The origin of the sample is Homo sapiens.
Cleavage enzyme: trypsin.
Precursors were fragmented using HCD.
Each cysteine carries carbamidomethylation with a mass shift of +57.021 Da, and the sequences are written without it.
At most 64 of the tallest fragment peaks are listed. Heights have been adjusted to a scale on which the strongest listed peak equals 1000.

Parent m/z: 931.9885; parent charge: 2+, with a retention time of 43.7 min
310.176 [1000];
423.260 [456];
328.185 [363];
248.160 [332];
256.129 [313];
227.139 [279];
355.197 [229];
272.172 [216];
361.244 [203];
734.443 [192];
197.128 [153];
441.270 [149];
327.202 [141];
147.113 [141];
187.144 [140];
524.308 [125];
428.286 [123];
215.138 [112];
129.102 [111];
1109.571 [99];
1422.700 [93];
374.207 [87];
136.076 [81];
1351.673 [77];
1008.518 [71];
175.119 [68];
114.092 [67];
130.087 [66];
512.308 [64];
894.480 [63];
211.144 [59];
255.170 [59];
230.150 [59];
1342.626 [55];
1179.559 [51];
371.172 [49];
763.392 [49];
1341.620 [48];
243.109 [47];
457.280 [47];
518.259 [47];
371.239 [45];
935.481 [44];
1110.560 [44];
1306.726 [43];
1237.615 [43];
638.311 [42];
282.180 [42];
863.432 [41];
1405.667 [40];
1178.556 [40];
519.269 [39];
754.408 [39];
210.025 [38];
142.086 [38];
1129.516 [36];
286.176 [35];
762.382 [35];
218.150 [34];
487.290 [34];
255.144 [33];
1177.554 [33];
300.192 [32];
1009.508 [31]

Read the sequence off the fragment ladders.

Precursor m/z = 931.9885, charge = 2+, neutral mass = 1861.962 Da.

We read the y series from the C-terminus, starting from water plus a proton (19.018):
y1 147.113: +128.095 = K
y2 248.160: +101.047 = T
y3 361.244: +113.084 = L/I
y4 524.308: +163.064 = Y
y6 734.443: +210.135 = a gap consistent with L/I + P
y7 894.480: +160.037 = C(+57.02)
y8 1008.518: +114.038 = N
y9 1109.571: +101.053 = T
y10 1237.615: +128.044 = Q
y11 1351.673: +114.058 = N
y12 1422.700: +71.027 = A
What remains between the final y ion and the whole peptide (MH+)? 440.27 = a stretch of undetermined residues

b ions read from the N-terminal end; the starting point is a proton (1.007):
b(n) 227.139: +226.132 = a stretch of undetermined residues
b(n) 328.185: +101.046 = T
b(n) 441.270: +113.085 = L/I
b(n) 512.308: +71.038 = A
b(n) 754.408: +242.100 = a gap consistent with N + Q

Putting the steps together: [226.132]TLANQTNC[210.135]YLTK. This is not a full sequence. I and L are not distinguished.

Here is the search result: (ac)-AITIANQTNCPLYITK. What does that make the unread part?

226.132: (ac)-AI, 226.132 by calculation
210.135: PL, 210.137 by calculation
Whole peptide: calculated 1861.961 Da, measured 1861.962.

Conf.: 99%
Fragment ions: y1+ = 147.113; y2+ = 248.160; y3+ = 361.244; y4+ = 524.308; y6+ = 734.443; y7+ = 894.480; y8+ = 1008.518; y9+ = 1109.571; y10+ = 1237.615; y11+ = 1351.673; y12+ = 1422.700; b2+ = 227.139; b3+ = 328.185; b4+ = 441.270; b5+ = 512.308; b7+ = 754.408; y1-H2O+ = 129.102; y1-NH3+ = 130.087; y2-H2O+ = 230.150; y12-NH3+ = 1405.667; b3-H2O+ = 310.176; b4-H2O+ = 423.260; a3+ = 300.192; int IT-CO = 187.144; int IT-H2O = 197.128; int PL = 211.144; int IT = 215.138; int NQ = 243.109; int TIA = 286.176; int CPL = 371.172; int PLY = 374.207; int PLYI = 487.290; imm. Y = 136.076